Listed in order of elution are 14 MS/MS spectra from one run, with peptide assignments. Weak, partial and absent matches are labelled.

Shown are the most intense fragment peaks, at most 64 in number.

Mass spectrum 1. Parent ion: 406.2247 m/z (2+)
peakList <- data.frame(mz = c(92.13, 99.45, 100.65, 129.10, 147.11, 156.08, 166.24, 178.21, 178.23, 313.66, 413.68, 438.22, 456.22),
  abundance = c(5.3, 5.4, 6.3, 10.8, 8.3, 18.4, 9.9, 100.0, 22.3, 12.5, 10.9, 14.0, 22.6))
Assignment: LK(+114.04)ATAGH
Probability correct: 90%
Runners-up: none
Modified residues: a diglycine remnant of ubiquitin on K2
Molecular formula: C34H58N12O11
Precursor mass error: +0.1 ppm
Species: Homo sapiens
Annotation: {"y1": 156.08, "y5-18": 438.22, "y5": 456.22}

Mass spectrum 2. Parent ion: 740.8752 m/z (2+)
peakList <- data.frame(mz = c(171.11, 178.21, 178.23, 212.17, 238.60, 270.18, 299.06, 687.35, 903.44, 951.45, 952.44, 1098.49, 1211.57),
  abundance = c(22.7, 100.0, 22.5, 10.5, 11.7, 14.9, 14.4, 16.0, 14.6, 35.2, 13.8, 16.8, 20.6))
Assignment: AVVLM(+15.99)GK(+114.04)NTMMR
Probability correct: 90%
Runners-up: none
Modified residues: oxidation on M5 and a diglycine remnant of ubiquitin on K7
Molecular formula: C60H109N19O18S3
Precursor mass error: -0.1 ppm
Species: Homo sapiens
Annotation: {"b2": 171.11, "b3": 270.18, "y7": 951.45, "y8": 1098.49, "y9": 1211.57}

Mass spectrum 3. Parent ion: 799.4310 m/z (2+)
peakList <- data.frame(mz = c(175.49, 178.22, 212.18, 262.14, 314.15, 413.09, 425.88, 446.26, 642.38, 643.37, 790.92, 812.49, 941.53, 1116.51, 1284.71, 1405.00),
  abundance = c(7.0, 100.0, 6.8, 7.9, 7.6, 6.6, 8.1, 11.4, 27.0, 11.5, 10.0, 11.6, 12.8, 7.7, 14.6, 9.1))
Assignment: ANQTK(+114.04)EGLPVALDK
Probability correct: 90%
Runners-up: none
Modified residues: a diglycine remnant of ubiquitin on K5
Molecular formula: C68H116N20O24
Precursor mass error: +0.2 ppm
Species: Homo sapiens
Annotation: {"y2": 262.14, "b3": 314.15, "y4": 446.26, "y6": 642.38, "precursor-17^2+": 790.92, "y8": 812.49, "y9": 941.53, "y11": 1284.71}

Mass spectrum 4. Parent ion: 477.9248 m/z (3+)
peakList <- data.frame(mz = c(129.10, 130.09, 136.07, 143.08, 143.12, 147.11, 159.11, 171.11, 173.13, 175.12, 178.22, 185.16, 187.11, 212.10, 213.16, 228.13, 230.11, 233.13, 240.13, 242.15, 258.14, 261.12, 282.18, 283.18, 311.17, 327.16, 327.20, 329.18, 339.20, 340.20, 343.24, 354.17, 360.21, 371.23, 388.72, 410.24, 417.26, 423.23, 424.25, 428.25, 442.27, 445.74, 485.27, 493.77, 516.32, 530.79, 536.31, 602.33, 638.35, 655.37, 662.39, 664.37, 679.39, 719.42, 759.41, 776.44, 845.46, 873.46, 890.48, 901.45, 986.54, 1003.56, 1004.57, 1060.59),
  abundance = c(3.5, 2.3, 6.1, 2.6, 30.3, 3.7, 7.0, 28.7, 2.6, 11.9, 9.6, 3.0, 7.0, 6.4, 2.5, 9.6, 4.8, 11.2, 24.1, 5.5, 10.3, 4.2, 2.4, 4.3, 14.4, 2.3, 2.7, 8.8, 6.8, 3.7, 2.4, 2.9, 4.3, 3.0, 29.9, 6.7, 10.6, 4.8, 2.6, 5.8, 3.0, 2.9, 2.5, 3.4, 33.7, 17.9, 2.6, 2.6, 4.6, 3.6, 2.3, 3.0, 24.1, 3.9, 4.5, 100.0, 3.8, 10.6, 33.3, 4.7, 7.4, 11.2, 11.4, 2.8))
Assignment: GSLNPGK(+114.04)QLFEK
Probability correct: 90%
Runners-up: none
Modified residues: a diglycine remnant of ubiquitin on K7
Molecular formula: C63H102N18O20
Precursor mass error: +0.6 ppm
Annotation: {"y1-18": 129.10, "y1-17": 130.09, "y1": 147.11, "b3-18": 240.13, "b3": 258.14, "b4-18": 354.17, "y3": 423.23, "y8^2+": 530.79, "y4": 536.31, "y5": 664.37, "y8": 1060.59}

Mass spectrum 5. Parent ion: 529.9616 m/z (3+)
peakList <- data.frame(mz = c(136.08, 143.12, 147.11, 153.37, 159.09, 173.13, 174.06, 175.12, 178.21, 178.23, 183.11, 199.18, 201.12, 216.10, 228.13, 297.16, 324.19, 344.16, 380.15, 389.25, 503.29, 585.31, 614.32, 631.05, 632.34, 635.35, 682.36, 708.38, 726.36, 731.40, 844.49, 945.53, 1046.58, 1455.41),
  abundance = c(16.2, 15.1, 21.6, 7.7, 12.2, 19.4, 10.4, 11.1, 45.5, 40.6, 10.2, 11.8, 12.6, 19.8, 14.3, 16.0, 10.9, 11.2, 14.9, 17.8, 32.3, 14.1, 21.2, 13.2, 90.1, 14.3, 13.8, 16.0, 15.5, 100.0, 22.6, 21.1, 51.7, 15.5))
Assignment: AGVNTVTTLVENK(+114.04)K
Probability correct: 98%
Runners-up: none
Modified residues: a diglycine remnant of ubiquitin on K13
Molecular formula: C67H118N20O24
Precursor mass error: +0.1 ppm
Species: Homo sapiens
Annotation: {"y1": 147.11, "int. TV-28": 173.13, "int. TV-18": 183.11, "int. TV": 201.12, "int. NT": 216.10, "b3": 228.13, "y2": 389.25, "y3": 503.29, "y4-18": 614.32, "y4": 632.34, "y5": 731.40, "y6": 844.49, "y7": 945.53, "y8": 1046.58}

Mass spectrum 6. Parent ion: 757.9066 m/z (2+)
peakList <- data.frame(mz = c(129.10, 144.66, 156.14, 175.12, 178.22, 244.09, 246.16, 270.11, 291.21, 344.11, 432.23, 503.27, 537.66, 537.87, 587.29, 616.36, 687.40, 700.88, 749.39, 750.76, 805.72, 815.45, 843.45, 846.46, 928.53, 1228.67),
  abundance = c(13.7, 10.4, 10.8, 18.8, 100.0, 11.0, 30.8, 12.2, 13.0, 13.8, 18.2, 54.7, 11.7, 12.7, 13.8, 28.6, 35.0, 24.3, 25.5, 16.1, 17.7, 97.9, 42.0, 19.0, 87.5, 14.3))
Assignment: GTEGK(+114.04)IQAIAWAR
Probability correct: 99%
Runners-up: none
Modified residues: a diglycine remnant of ubiquitin on K5
Molecular formula: C66H107N21O20
Precursor mass error: -1.0 ppm
Species: Homo sapiens
Annotation: {"y1": 175.12, "y2": 246.16, "b3-18": 270.11, "y3": 432.23, "y4": 503.27, "b5": 587.29, "y5": 616.36, "y6": 687.40, "precursor-17^2+": 749.39, "y7": 815.45, "y8": 928.53}

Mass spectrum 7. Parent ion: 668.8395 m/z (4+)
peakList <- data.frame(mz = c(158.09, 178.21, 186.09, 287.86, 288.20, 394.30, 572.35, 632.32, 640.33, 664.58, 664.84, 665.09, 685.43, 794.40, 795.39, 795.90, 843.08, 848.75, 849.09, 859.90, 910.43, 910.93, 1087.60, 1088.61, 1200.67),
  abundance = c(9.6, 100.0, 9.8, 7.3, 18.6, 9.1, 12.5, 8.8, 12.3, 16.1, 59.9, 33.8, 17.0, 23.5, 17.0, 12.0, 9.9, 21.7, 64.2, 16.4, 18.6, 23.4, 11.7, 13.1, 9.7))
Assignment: KYC(+57.02)QRPC(+57.02)DNLHLC(+57.02)K(+114.04)LNLLGR
Probability correct: 85%
Runners-up: K(+114.04)YC(+57.02)QRPC(+57.02)DNLHLC(+57.02)KLNLLGR [5%]
The peaks do not settle the modification site.
Modified residues: carbamidomethylation on C3, carbamidomethylation on C7, carbamidomethylation on C13 and a diglycine remnant of ubiquitin on K14
Molecular formula: C112H186N38O32S3
Precursor mass error: +1.2 ppm
Species: Homo sapiens
Annotation for the first candidate: {"y1-17": 158.09, "y5": 572.35, "precursor-17^4+": 664.58, "y6": 685.43, "y18^3+": 794.40, "y19^3+": 848.75, "y19^3+ iso1": 849.09, "y8": 1087.60, "y8 iso1": 1088.61, "y9": 1200.67}

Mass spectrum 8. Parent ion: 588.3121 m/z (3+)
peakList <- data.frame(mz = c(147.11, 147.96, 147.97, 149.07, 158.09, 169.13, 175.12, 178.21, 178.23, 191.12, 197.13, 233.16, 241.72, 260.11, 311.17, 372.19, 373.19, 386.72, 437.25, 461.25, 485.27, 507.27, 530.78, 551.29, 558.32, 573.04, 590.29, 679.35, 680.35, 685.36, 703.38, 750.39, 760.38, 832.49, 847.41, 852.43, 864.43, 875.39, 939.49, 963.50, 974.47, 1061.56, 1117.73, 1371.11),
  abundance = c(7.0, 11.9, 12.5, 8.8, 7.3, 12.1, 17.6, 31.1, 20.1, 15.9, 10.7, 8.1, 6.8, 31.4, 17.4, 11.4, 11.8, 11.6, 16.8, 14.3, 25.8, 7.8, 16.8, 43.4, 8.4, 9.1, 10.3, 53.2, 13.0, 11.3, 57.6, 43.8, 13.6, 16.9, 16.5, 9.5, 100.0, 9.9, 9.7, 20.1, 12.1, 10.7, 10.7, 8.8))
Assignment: AFK(+114.04)ELPVNAQNYVR
Probability correct: 99%
Runners-up: none
Modified residues: a diglycine remnant of ubiquitin on K3
Molecular formula: C79H123N23O23
Precursor mass error: -1.0 ppm
Species: Homo sapiens
Annotation: {"y1-17": 158.09, "int. PV-28": 169.13, "y1": 175.12, "a2": 191.12, "int. PV": 197.13, "int. PVN": 311.17, "int. K(+114.04)E": 372.19, "y3": 437.25, "b3": 461.25, "int. K(+114.04)EL": 485.27, "b8^2+": 507.27, "y9^2+": 530.78, "y4": 551.29, "b4": 590.29, "y5": 679.35, "b5-18": 685.36, "b5": 703.38, "y6": 750.39, "y7-17": 847.41, "y7": 864.43, "y8": 963.50}

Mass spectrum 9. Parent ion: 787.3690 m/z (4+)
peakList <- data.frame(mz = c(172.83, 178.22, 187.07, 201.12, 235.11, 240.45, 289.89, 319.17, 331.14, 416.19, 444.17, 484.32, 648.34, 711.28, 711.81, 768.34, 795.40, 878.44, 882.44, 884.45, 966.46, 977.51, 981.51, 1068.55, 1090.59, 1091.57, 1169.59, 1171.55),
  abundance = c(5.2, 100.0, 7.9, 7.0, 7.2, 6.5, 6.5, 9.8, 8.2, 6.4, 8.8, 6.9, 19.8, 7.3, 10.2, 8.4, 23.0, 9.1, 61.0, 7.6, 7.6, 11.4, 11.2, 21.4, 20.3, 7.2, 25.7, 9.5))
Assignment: ADQELM(+15.99)TYSHDNIIC(+57.02)GITSVSFSK(+114.04)SGR
Probability correct: 90%
Runners-up: none
Modified residues: oxidation on M6, carbamidomethylation on C15 and a diglycine remnant of ubiquitin on K24
Molecular formula: C131H208N38O48S2
Precursor mass error: +0.8 ppm
Species: Homo sapiens
Annotation: {"b2": 187.07, "int. SF": 235.11, "y3": 319.17, "int. IC(+57.02)G": 331.14, "b4": 444.17, "y5": 648.34, "b12^2+": 711.28, "y6": 795.40, "y7": 882.44, "y8": 981.51, "y9": 1068.55, "y10": 1169.59, "y20^2+": 1171.55}

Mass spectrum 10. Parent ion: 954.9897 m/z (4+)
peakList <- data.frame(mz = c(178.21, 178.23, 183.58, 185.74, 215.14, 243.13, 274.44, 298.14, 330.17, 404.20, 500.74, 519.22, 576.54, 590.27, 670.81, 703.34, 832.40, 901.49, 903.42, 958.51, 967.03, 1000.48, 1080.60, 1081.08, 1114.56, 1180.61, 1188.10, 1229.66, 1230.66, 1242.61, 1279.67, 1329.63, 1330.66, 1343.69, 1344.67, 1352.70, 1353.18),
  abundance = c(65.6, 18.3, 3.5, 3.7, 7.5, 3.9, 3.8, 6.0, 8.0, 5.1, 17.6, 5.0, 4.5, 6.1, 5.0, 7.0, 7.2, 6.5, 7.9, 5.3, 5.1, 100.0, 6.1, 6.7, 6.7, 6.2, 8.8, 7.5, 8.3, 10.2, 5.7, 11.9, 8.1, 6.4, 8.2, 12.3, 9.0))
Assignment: ELSPDIAHLASLK(+114.04)TLDLSNNQLSEIPAELADC(+57.02)PK
Probability correct: 90%
Runners-up: none
Modified residues: a diglycine remnant of ubiquitin on K13 and carbamidomethylation on C32
Molecular formula: C164H270N44O58S
Precursor mass error: +1.2 ppm
Species: Homo sapiens
Annotation: {"a2": 215.14, "b2": 243.13, "int. PAE": 298.14, "b3": 330.17, "y3": 404.20, "y9^2+": 500.74, "y4": 519.22, "y5": 590.27, "y6": 703.34, "y7": 832.40, "b16-17^2+": 901.49, "y8": 903.42, "b9-18": 958.51, "y9": 1000.48, "b21^2+": 1188.10, "b12-18": 1229.66, "b12-18 iso1": 1230.66, "y11": 1242.61, "b23-17^2+": 1279.67, "y12": 1329.63, "b24-18^2+": 1343.69, "b24^2+": 1352.70}

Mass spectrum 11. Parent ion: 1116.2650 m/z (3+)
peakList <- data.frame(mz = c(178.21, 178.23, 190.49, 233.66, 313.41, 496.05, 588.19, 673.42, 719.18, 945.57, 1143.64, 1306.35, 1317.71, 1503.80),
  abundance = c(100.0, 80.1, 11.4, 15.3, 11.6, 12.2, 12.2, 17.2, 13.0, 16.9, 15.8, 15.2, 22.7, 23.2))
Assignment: LLISK(+114.04)LYPGESIGQTSDISSPELMGVGSLLK
Probability correct: 60%
Runners-up: none
Annotation: {"y7": 673.42, "b7": 945.57, "y11": 1143.64, "y13": 1317.71}

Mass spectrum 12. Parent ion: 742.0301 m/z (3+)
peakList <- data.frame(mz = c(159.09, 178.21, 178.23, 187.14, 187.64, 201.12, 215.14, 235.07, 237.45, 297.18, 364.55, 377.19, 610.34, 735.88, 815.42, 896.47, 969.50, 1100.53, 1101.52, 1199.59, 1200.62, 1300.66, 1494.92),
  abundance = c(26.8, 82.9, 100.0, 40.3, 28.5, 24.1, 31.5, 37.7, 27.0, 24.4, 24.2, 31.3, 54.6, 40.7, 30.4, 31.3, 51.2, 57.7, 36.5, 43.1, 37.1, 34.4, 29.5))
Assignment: M(+15.99)SGIYWGLTVMDLMGQLHR
Probability correct: 90%
Runners-up: none
Modified residues: oxidation on M1
Molecular formula: C98H154N26O27S3
Precursor mass error: +2.1 ppm
Species: Homo sapiens
Annotation: {"W immonium": 159.09, "b2": 235.07, "y5": 610.34, "y13^2+": 735.88, "y9": 1100.53, "y10": 1199.59}

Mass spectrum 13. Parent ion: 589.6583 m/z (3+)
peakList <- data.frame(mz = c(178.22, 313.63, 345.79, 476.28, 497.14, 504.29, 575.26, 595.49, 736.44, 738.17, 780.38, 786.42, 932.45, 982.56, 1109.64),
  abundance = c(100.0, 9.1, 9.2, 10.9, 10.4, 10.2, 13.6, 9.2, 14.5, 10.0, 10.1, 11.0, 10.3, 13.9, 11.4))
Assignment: NFGQQPIFVFLLSTR
Probability correct: 90%
Runners-up: none
Modified residues: none
Molecular formula: C84H127N21O21
Precursor mass error: +0.9 ppm
Species: Homo sapiens
Annotation: {"y4": 476.28, "b5": 575.26, "y6": 736.44, "b8": 932.45, "y8": 982.56}

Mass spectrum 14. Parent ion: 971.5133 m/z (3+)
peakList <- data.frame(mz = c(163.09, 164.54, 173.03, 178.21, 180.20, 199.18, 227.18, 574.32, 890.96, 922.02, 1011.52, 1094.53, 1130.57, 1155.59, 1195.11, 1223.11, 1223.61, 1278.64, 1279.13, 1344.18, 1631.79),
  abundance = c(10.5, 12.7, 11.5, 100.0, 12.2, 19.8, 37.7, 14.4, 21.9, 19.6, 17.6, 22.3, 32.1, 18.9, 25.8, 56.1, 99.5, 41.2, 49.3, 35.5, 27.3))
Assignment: LLLQGEADQSLLTFIDK(+114.04)AMHGELQK
Probability correct: 60%
Runners-up: none
Annotation: {"a2": 199.18, "b2": 227.18, "y5": 574.32, "y9": 1155.59, "y21^2+": 1223.11, "y21^2+ iso1": 1223.61, "y22-17^2+": 1278.64, "y13": 1631.79}

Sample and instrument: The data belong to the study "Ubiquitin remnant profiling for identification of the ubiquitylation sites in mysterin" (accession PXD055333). The sample analysed here came from Homo sapiens. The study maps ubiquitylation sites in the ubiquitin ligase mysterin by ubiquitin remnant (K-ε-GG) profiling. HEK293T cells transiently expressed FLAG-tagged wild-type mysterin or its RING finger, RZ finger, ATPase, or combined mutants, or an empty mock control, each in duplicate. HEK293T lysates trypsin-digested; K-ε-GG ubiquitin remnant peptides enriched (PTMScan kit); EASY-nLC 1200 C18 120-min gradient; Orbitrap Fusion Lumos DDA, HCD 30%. Conditions of this sample: strain: HEK293T; material: cells; genotype: mysterin RING finger mutant (H4014N) overexpression; extract: K-ε-GG ubiquitin remnant peptide enrichment. The digesting enzyme was trypsin. Fragmentation by HCD; spectra measured on Orbitrap Fusion Lumos.